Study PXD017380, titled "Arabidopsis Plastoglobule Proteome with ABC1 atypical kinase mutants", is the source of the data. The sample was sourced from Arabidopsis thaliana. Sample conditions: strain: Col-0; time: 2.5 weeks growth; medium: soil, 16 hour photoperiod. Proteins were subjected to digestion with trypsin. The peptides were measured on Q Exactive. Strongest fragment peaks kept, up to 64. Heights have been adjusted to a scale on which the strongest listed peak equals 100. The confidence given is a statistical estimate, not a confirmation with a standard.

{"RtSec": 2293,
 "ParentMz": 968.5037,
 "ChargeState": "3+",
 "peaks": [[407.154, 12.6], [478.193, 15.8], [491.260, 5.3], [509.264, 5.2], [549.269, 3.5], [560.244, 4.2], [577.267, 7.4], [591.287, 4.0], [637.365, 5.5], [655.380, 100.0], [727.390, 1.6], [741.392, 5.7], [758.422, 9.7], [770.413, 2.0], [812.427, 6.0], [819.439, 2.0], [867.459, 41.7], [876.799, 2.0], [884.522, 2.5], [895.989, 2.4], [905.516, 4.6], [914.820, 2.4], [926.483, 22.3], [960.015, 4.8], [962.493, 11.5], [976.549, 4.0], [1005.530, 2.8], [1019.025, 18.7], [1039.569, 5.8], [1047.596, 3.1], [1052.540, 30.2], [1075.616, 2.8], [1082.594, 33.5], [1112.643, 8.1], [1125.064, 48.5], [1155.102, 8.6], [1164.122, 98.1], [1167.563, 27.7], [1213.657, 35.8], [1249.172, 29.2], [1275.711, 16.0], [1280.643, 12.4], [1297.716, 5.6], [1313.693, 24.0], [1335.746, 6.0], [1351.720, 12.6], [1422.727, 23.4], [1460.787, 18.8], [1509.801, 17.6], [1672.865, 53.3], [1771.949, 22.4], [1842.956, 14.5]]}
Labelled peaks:
ion	m/z
y7	655.380
y8	770.413
y9	867.459
y11	1052.540
y12	1167.563
y13	1280.643
y15	1422.727
y18(2+)	895.989
y22(2+)	1082.594
y23(2+)	1164.122
y24(2+)	1213.657
y25(2+)	1249.172
y26(2+)	1313.693
b3	407.154
b4	478.193
b5	577.267
b13(2+)	741.392
b15(2+)	812.427
b17(2+)	926.483
b19(2+)	1019.025
b21(2+)	1125.064
y7-H2O	637.365
y23-H2O(2+)	1155.102
b5-NH3	560.244
a5	549.269
prec-H2O(3+)	962.493
Likeliest peptide: YNEAVYSSAKRLVAAIDGQPDPGGPTVK (confidence 90%)
Theoretical neutral mass: 2902.4825 Da; Backbone bonds with an ion: 13 of 27; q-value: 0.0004; Source protein: UPF0603 protein At1g54780, chloroplastic (At1g54780, Q9ZVL6); Location: 211-238; Order not shown by the fragments: Y1-N2, S7-K10, R11-V13, G18-Q19, P22-K28